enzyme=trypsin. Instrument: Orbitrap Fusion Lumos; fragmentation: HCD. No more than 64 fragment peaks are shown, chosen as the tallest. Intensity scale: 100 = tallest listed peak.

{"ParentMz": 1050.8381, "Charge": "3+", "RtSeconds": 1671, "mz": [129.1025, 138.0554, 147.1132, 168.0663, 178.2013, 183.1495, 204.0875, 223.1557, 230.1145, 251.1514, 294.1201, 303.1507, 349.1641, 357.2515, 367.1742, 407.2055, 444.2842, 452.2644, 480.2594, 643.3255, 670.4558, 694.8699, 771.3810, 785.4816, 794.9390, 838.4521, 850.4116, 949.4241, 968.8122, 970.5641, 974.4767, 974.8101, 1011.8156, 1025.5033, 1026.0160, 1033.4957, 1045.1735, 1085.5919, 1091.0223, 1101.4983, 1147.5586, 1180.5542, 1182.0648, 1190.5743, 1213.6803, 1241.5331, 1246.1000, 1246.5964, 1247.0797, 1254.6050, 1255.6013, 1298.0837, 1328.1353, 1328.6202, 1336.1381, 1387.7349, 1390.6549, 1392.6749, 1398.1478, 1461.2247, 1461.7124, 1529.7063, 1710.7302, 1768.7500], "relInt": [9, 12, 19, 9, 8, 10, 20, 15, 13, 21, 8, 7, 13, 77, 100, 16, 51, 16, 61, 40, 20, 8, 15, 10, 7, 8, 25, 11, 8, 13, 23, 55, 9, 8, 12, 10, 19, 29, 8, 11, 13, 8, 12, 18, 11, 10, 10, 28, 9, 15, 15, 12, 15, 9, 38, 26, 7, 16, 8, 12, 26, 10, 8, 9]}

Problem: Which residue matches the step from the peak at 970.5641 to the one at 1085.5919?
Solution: Gap 115.0278: aspartate (D), residue mass 115.0269.

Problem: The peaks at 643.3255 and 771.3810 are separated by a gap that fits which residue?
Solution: The interval measures 128.0555 and matches glutamine (Q), residue mass 128.0586.

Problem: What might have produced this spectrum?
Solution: TQHLYQSNENSSSSSIC[Propionamide]KDNADLLSPLK
Conf.: 0.90

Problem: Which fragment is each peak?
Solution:
147.1132	y1
357.2515	y3
444.2842	y4
670.4558	y6
785.4816	y7
970.5641	y9
1085.5919	y10
1213.6803	y11
1387.7349	y12
1025.5033	y19^2
1190.5743	y22^2
1254.6050	y23^2
1336.1381	y24^2
1392.6749	y25^2
1461.2247	y26^2
974.4767	y26^3
230.1145	b2
367.1742	b3
480.2594	b4
643.3255	b5
771.3810	b6
1101.4983	b9
129.1025	y1-18
1182.0648	y22-17^2
1246.1000	y23-17^2
349.1641	b3-18
452.2644	a4
1045.1735	precursor-17^3
223.1557	int HL-28
251.1514	int HL
303.1507	int C[Propionamide]K
974.8101	y26^3 iso1
1246.5964	y23-17^2 iso1